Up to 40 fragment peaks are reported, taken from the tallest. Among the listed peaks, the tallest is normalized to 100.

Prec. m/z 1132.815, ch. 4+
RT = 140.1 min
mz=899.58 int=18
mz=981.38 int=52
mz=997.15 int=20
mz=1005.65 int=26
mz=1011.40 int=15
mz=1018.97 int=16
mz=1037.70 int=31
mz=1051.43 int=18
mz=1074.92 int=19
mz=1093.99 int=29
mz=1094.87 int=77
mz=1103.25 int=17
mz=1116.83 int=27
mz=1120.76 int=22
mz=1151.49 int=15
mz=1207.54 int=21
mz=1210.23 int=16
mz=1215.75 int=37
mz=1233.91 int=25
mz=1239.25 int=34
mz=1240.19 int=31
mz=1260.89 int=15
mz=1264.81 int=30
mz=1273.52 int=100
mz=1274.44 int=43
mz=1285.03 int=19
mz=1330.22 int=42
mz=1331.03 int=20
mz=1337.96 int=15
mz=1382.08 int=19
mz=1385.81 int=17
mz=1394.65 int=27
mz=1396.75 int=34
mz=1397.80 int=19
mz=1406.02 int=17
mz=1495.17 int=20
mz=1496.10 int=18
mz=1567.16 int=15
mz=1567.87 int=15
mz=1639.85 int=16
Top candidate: SVQALANHAIDLYSEEEIDELNIYYSHYVSVLENK[+8.0142]PTSR[+10.0083]
Confidence: probable, 90%
Modified residues: a heavy SILAC label on K35 and a heavy SILAC label on R39
Formula: C188[13C]12H305N45[15N]6O68
Intensity explained: 50%
Cleavages seen: 12 of 38
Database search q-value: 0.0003
From protein: ATP synthase gamma chain (atpG, A6QIU8)
Location: 148-186
Organism: Staphylococcus aureus
Order not shown by the fragments: S1-A4, L5-I10, S14-E16, E17-I18, L21-N22, Y25-R39
What each peak is: 899.58 y(15) 2+, 981.38 y(16) 2+, 1005.65 b(10), 1037.70 y(17) 2+, 1094.87 b(28) 3+ or y(18) 2+, 1120.76 b(11), 1151.49 y(19) 2+, 1215.75 y(20) 2+, 1233.91 b(12), 1273.52 y(21) 2+, 1285.03 b(23) 2+, 1382.08 y(35) 3+, 1394.65 y(23) 2+, 1396.75 b(13), 1397.80 b(13) iso1, 1567.16 y(26) 2+

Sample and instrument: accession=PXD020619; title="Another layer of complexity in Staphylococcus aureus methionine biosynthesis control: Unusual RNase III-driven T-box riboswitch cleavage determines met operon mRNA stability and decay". The biological source of the sample is Staphylococcus aureus subsp. aureus str. Newman. For digestion, trypsin was used. Method used for fragmentation: CID. Fragment tolerance: 0.5 m/z.